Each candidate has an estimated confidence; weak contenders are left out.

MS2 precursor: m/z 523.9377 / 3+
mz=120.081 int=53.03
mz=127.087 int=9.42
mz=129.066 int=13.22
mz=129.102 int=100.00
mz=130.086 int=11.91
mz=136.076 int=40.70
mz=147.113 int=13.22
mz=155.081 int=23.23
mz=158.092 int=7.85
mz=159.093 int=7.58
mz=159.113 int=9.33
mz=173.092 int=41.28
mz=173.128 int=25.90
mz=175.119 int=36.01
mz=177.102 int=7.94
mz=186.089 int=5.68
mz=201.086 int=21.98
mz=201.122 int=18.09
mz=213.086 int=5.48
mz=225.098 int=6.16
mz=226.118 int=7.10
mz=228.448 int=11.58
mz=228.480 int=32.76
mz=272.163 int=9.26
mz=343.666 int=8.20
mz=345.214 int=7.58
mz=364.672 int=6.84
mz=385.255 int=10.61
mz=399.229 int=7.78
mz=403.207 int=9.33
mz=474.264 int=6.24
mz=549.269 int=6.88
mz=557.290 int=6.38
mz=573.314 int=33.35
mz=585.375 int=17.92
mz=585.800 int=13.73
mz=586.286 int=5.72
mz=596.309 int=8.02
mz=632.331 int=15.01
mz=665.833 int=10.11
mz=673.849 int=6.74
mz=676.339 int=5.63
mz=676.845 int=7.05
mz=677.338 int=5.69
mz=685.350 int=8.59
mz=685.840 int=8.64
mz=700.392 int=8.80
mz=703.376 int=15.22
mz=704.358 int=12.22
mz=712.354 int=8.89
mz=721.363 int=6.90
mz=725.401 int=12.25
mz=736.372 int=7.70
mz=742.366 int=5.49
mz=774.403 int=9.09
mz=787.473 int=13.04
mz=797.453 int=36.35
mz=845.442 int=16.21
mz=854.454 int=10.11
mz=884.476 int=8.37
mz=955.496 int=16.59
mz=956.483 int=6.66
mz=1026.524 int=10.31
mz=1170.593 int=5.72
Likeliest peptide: KASFDHSPDSLPLR (prob. 99%)
Error: -2.2 ppm | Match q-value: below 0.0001 | Protein: Lysine-specific histone demethylase 2 (KDM1B, Q8NB78) | Residues whose order the peaks leave open: S3-D5, S10-L11, P12-L13
Peak annotations:
120.081: immonium F
158.092: y(1)-NH3
175.119: y(1)
343.666: b(6)²⁺
385.255: y(3)
399.229: y(7)²⁺
549.269: b(5)
585.375: y(5)
676.845: y(12)-H2O²⁺
677.338: y(12)-NH3²⁺
685.840: y(12)²⁺
700.392: y(6)
712.354: y(13)-H2O²⁺
721.363: y(13)²⁺
797.453: y(7)
884.476: y(8)

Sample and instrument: Organism(s): Homo sapiens. Sample conditions: strain: HEK-293T; material: nuclear extract; extract: mNeonGreen-Trap immunoprecipitation. Enzymatic digestion was performed using trypsin. Instrument = Orbitrap Exploris 480; fragmentation = HCD.